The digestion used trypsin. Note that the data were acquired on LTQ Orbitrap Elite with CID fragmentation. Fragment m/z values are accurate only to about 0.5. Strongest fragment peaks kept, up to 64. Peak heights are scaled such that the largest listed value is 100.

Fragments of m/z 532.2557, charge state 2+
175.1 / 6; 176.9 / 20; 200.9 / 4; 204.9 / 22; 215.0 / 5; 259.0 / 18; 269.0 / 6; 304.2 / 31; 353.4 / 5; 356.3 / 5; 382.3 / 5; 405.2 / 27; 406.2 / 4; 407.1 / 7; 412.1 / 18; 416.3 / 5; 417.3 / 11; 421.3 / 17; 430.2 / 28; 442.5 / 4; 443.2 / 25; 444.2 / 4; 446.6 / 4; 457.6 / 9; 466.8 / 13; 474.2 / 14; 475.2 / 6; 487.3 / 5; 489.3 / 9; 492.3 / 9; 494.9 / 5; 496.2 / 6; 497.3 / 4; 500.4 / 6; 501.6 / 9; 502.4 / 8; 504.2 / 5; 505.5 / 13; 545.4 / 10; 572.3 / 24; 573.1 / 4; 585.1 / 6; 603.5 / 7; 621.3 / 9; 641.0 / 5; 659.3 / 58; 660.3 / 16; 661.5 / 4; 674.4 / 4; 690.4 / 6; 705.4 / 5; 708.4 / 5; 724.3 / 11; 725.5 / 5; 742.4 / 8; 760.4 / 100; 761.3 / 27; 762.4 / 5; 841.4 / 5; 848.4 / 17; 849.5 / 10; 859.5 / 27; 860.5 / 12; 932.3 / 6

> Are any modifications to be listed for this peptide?
No modification to report.

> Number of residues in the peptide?
Length: 10 residues.

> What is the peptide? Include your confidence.
GFVTSESSHL - secure, 99%

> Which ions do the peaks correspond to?
356.3 -> y3, 443.2 -> y4, 572.3 -> y5, 659.3 -> y6, 760.4 -> y7, 859.5 -> y8, 430.2 -> y8^2, 304.2 -> b3, 405.2 -> b4, 492.3 -> b5, 621.3 -> b6, 708.4 -> b7, 932.3 -> b9, 466.8 -> b9^2, 742.4 -> y7-H2O, 841.4 -> y8-H2O, 474.2 -> b5-H2O, 690.4 -> b7-H2O, 406.2 -> b4 M+1, 444.2 -> y4 M+1, 475.2 -> b5-H2O M+1, 573.1 -> y5 M+1, 660.3 -> y6 M+1, 761.3 -> y7 M+1, 860.5 -> y8 M+1

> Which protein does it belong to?
NAD-dependent epimerase/dehydratase domain-containing protein (CFC21_054083, A0A9R1K8P6, Triticum aestivum), residues 321 to 330; it is shared, with other genes numbering 5.

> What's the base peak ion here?
The ion at m/z 760.4 is y7, corresponding to the last 7 residues (TSESSHL), charge 1+.

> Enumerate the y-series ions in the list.
y3, y4, y5, y6, y7 and y8.

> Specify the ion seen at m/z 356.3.
The annotation at m/z 356.3 is y3, which stands for the last 3 residues (SHL), charge 1+.